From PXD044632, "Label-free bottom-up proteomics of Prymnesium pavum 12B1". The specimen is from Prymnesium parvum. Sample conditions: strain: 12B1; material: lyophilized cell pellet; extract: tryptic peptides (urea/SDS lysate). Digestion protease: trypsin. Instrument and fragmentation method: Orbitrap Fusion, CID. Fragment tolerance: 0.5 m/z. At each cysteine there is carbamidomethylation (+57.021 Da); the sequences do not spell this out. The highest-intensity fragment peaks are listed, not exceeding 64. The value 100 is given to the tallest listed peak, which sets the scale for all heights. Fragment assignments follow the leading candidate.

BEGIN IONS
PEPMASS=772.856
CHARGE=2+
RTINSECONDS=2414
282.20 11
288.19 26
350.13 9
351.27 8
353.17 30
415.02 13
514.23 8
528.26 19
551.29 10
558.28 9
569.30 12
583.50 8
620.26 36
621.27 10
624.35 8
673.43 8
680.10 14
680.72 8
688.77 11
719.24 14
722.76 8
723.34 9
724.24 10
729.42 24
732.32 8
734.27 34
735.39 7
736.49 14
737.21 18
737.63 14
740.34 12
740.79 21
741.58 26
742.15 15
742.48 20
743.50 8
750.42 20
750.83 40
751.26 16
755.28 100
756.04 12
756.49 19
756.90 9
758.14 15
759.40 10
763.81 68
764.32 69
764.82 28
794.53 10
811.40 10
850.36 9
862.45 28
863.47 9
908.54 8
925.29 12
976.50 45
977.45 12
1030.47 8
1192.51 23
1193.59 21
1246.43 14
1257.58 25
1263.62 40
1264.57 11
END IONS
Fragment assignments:
288.19 y(2) +LR
620.26 y(5) +GCD
734.27 y(6) +N
862.45 y(8) +GA
976.50 y(9) +N
1192.51 y(11) +SE
1263.62 y(12) +A
737.63 y(14)^2+ +PI
282.20 b(3) +API
353.17 b(4) +A
569.30 b(6) +SE
740.34 b(8) +NG
811.40 b(9) +A
1257.58 b(13)
551.29 b(6)-18
723.34 b(8)-17
908.54 b(10)-17
764.32 prec-18^2+
621.27 y(5) iso1
735.39 y(6) iso1
863.47 y(8) iso1
977.45 y(9) iso1
1193.59 y(11) iso1
1264.57 y(12) iso1
Assignment: APIASENGANGCDLR (prob. 99%)
Modifications: only the fixed ones
Intensity explained: 42%
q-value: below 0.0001
Source protein: ubiquitinyl hydrolase 1 (AB1Y20_019635, A0AB34JUM4)
Location: 4950-4964
Observed mass: 1543.697 Da